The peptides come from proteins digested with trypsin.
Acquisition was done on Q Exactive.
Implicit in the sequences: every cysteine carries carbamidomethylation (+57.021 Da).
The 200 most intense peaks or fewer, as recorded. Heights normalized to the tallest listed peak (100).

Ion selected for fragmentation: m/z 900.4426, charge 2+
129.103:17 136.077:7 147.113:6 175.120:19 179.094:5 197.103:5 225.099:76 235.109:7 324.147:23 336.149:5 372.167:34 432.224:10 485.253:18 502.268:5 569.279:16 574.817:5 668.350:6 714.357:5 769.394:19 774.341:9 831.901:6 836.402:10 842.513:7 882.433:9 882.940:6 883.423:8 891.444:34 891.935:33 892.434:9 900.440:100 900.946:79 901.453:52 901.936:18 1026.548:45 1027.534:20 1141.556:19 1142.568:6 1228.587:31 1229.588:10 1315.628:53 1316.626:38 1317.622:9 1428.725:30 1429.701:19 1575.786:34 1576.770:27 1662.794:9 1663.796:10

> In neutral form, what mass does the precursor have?
The calculation (m/z − 1.00728) × 2 returns 1798.871 Da.

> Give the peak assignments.
* 175.120 = y1
* 197.103 = a2
* 225.099 = b2
* 235.109 = int(SF)
* 372.167 = b3
* 432.224 = y4
* 485.253 = b4
* 569.279 = y5
* 668.350 = y6
* 769.394 = y7
* 774.341 = b7
* 831.901 = y16++
* 891.444 = precursor-H2O++
* 900.440 = precursor++
* 900.946 = precursor++ isotope
* 901.453 = precursor++ 2nd isotope
* 1026.548 = y10
* 1141.556 = y11
* 1142.568 = y11 isotope
* 1228.587 = y12
* 1229.588 = y12 isotope
* 1315.628 = y13
* 1316.626 = y13 isotope
* 1317.622 = y13 2nd isotope
* 1428.725 = y14
* 1575.786 = y15
* 1662.794 = y16
* 1663.796 = y16 isotope

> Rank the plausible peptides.
HSFLSSDGSLTVHAGER [very strong, 99%]

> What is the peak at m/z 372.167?
Peak at m/z 372.167, assigned b3: the first 3 residues (HSF), charge 1+.

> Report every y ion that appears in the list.
y1, y4, y5, y6, y7, y10, y11, y12, y13, y14, y15 and y16.

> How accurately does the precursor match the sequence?
Taking 900.4372 as the calculated m/z, the error equals +6.0 ppm.